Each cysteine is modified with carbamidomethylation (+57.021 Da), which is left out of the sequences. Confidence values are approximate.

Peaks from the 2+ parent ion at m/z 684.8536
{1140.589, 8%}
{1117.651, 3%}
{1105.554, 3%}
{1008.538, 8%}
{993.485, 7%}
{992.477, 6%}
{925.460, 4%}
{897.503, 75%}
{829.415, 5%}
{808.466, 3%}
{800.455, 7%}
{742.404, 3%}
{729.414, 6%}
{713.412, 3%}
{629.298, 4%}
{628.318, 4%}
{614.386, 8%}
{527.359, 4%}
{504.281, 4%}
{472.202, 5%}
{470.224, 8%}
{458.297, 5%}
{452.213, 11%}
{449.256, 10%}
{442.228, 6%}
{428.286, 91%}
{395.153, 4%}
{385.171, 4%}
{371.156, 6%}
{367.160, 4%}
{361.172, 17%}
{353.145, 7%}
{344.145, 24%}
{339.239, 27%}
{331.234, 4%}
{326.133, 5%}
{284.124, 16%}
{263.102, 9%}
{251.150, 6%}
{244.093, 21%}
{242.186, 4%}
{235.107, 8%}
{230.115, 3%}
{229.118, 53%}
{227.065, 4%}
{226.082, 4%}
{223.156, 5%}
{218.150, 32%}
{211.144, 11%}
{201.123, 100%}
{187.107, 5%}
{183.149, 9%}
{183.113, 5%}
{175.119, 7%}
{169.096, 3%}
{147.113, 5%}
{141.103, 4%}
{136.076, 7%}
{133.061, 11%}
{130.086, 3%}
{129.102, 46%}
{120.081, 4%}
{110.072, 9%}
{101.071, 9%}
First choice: DLDQPADSVPLKA
ID confidence: confident
Alternative assignments: none in contention
Chemical formula: C59H97N15O22 | Theoretical neutral mass: 1367.6933 Da | Share of listed intensity explained: 70% | Bonds covered: 10 of 12 | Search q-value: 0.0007 | From protein: Cadherin-16 (Cdh16, O88338) | Protein positions: 816-828 | Neutral mass: 1367.693 Da | Specificity: one end was not made by the enzyme
What each peak is: y2 (218.150), y3 (331.234), y4 (428.286), y5 (527.359), y6 (614.386), y7 (729.414), y8 (800.455), y9 (897.503), y9²⁺ (449.256), y11 (1140.589), b2 (229.118), b3 (344.145), b4 (472.202), y10-NH3 (1008.538), y10-H2O²⁺ (504.281), b3-H2O (326.133), a2 (201.123), int(PA-CO) (141.103), int(PA) (169.096), int(PL-CO) (183.149), int(SV) (187.107), int(PL) (211.144), int(LK) (242.186), int(DQ) (244.093), int(PAD) (284.124), int(PLK) (339.239), int(PADS) (371.156), int(PADSV) (470.224), imm(Q) (101.071)

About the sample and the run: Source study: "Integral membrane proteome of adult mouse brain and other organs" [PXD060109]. Sample: Mus musculus. Enzymatic digestion was performed using trypsin.